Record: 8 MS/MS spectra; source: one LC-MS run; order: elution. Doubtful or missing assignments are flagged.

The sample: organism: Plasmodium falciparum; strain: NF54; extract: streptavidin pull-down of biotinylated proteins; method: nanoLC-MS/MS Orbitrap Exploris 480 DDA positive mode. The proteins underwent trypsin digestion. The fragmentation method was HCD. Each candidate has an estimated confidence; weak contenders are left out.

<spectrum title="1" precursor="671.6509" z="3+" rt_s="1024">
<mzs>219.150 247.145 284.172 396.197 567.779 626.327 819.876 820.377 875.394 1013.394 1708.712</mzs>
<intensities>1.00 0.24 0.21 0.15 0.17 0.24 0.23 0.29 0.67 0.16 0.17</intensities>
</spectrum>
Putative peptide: FVQSSQSDHEEIN(deam)NLHK (confidence 45%) or FVQSSQSDHEEINN(deam)LHK (confidence 40%)
Identified fragments (top candidate): 284.17 -> y2, 626.33 -> y5, 567.78 -> y9^2, 819.88 -> y14^2, 247.15 -> b2, 875.39 -> y15-NH3^2, 219.15 -> a2, 820.38 -> y14^2 M+1

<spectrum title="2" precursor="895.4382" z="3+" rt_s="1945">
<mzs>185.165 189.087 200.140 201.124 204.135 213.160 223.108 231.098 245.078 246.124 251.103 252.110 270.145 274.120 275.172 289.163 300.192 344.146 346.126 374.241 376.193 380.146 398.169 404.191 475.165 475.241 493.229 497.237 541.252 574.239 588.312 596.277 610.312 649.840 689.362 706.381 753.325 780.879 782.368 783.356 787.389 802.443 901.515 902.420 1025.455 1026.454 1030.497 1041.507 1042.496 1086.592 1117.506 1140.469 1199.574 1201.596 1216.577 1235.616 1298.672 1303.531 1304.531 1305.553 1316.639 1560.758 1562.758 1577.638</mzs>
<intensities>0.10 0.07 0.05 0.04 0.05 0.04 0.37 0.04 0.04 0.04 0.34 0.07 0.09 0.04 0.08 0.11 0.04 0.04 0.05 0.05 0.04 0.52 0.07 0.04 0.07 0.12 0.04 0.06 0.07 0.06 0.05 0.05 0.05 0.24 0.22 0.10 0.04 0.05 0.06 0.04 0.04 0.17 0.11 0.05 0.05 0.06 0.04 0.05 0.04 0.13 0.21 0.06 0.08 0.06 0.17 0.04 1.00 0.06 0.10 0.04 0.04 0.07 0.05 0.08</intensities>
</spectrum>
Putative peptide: TSVTDVTQNNFHNYFGGSEIVVAGK (confidence 60%)
Identified fragments: 204.14 -> y2, 275.17 -> y3, 374.24 -> y4, 1041.51 -> y19^2, 189.09 -> b2, 270.15 -> b3-H2O

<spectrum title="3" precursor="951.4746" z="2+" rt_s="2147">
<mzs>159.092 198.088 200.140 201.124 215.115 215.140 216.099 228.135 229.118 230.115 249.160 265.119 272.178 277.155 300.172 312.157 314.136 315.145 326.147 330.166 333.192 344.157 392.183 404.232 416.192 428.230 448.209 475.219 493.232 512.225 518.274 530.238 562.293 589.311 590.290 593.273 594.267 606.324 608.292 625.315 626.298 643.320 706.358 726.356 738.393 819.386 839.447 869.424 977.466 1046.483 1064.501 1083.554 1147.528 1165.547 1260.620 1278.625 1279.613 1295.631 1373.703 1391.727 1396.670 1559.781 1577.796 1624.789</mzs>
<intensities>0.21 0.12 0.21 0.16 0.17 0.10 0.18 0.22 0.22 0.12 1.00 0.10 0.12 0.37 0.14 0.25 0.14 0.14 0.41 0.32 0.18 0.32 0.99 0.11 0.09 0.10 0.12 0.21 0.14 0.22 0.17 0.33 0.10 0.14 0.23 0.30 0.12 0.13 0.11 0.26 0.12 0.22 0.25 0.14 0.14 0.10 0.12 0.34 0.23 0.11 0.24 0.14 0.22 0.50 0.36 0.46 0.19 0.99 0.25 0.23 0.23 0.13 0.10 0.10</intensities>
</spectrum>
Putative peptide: YIDLTPDTLYINNMSK as its M+1 isotope (confidence 99%)
Formula: C85H133N19O28S
Cleavages seen: 8 of 15
Residues the ladder does not order: Y1-I2, P6-D7, T8-L9, N12-K16
Identified fragments: 593.27 -> y5, 706.36 -> y6, 869.42 -> y7, 1083.55 -> y9, 1295.63 -> y11, 1396.67 -> y12, 1624.79 -> y14, 277.16 -> b2, 392.18 -> b3, 249.16 -> a2, 312.16 -> int DLT-H2O, 314.14 -> int TPD, 330.17 -> int DLT, 493.23 -> int DTLY

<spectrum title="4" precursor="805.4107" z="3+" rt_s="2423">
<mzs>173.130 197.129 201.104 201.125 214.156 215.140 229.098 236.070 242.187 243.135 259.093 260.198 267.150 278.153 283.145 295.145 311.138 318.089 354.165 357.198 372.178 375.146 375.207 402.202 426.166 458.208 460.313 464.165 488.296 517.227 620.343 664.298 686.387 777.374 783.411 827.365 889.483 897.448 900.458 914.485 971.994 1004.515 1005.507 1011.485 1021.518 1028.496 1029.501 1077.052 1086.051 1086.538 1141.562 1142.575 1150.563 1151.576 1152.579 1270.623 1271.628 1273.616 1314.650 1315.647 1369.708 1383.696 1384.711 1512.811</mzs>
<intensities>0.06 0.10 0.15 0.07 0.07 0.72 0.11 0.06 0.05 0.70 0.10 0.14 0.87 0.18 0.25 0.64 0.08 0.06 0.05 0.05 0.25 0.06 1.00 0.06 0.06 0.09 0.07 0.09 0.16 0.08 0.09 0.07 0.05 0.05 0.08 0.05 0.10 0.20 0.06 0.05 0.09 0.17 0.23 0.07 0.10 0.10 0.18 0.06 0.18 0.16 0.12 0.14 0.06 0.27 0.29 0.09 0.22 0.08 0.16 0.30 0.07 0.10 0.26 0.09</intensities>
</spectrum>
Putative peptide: LEEVDDSLKLELMNYC(cam)SLLK as its M+2 isotope (confidence 99%)
Formula: C105H174N24O36S2
Cleavages seen: 11 of 19
Residues the ladder does not order: L1-E2, V4-K9, S17-L18, L19-K20
Identified fragments: 260.20 -> y2, 460.31 -> y4, 620.34 -> y5, 783.41 -> y6, 897.45 -> y7, 1028.50 -> y8, 1141.56 -> y9, 1270.62 -> y10, 1383.70 -> y11, 243.14 -> b2, 372.18 -> b3, 1029.50 -> b9, 1142.58 -> b10, 1271.63 -> b11, 1384.71 -> b12, 242.19 -> y2-H2O, 354.17 -> b3-H2O, 1011.49 -> b9-H2O, 215.14 -> a2

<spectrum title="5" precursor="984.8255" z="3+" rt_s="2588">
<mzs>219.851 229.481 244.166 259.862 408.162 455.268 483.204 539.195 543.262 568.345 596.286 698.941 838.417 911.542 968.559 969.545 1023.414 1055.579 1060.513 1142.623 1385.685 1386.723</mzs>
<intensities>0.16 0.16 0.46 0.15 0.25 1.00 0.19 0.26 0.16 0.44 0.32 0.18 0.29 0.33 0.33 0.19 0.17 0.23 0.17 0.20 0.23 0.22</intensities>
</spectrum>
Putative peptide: MFEM(ox)INEGASVIDIGGESSGPFVIPNPK as its M+1 isotope (confidence 75%) or M(ox)FEMINEGASVIDIGGESSGPFVIPNPK as its M+1 isotope (confidence 10%)
Identified fragments (top candidate): 244.17 -> y2, 455.27 -> y4, 568.35 -> y5, 911.54 -> y8, 968.56 -> y9, 1055.58 -> y10, 1142.62 -> y11, 1385.69 -> y14, 408.16 -> b3

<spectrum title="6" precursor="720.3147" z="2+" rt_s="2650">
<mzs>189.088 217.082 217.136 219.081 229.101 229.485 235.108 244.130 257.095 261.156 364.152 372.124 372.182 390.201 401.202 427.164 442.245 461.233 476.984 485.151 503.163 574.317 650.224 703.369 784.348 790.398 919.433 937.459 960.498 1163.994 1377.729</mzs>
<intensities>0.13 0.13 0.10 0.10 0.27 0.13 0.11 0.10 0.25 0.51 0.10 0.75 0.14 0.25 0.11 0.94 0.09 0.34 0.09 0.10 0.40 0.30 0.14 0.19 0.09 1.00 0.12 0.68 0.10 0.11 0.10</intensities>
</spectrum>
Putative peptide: C(pyrocam)LDMFSELAENK (confidence 75%)
Identified fragments: 261.16 -> y2, 390.20 -> y3, 461.23 -> y4, 574.32 -> y5, 703.37 -> y6, 790.40 -> y7, 937.46 -> y8, 257.10 -> b2, 372.12 -> b3, 503.16 -> b4, 650.22 -> b5, 244.13 -> y2-NH3, 372.18 -> y3-H2O, 485.15 -> b4-H2O, 229.10 -> a2, 189.09 -> int SE-CO, 217.08 -> int SE, 235.11 -> int FS, 364.15 -> int FSE, 401.20 -> int SELA

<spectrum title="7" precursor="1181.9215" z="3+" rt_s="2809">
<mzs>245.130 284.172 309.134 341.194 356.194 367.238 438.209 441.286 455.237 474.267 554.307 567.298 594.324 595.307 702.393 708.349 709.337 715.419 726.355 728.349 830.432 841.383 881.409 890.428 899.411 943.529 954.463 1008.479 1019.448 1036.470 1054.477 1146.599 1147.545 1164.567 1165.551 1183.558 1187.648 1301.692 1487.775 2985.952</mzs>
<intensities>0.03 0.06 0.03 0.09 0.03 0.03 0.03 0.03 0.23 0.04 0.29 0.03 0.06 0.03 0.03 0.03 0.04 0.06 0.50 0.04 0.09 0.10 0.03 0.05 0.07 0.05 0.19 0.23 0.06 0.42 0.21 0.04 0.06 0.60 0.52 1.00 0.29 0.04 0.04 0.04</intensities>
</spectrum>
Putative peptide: AGGLGINLTAANHVIMYDEDWNPFIDLQAIDR as its M+1 isotope (confidence 50%) or AGGLGINLTAAN(deam)HVIMYDEDWNPFIDLQAIDR (confidence 20%) or AGGLGIN(deam)LTAANHVIMYDEDWNPFIDLQAIDR (confidence 15%)
Identified fragments (top candidate): 474.27 -> y4, 715.42 -> y6, 830.43 -> y7, 943.53 -> y8, 1187.65 -> y10, 594.32 -> y10^2, 1301.69 -> y11, 1487.78 -> y12, 356.19 -> b5

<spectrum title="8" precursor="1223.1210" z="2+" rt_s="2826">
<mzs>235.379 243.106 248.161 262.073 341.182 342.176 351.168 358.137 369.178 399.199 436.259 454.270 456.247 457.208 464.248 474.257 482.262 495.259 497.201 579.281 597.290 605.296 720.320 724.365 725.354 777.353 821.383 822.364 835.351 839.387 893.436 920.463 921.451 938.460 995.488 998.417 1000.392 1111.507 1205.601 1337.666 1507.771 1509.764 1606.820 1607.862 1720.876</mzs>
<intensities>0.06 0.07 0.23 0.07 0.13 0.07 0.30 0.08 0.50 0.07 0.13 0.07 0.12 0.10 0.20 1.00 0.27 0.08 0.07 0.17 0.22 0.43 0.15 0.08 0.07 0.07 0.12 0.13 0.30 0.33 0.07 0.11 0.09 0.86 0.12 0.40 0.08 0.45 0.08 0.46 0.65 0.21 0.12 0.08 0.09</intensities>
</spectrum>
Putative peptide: LN(-nh3)GTLDQNVGILILYDDMPETK (confidence 70%)
Identified fragments: 248.16 -> y2, 474.26 -> y4, 605.30 -> y5, 720.32 -> y6, 835.35 -> y7, 998.42 -> y8, 1111.51 -> y9, 1337.67 -> y11, 1507.77 -> y13, 1720.88 -> y15, 369.18 -> b4, 482.26 -> b5, 597.29 -> b6, 725.35 -> b7, 839.39 -> b8, 938.46 -> b9, 995.49 -> b10, 456.25 -> y4-H2O, 351.17 -> b4-H2O, 464.25 -> b5-H2O, 579.28 -> b6-H2O, 821.38 -> b8-H2O, 822.36 -> b8-NH3, 341.18 -> a4, 454.27 -> a5, 342.18 -> int QNV, 358.14 -> int DQN, 399.20 -> int QNVG, 457.21 -> int DQNV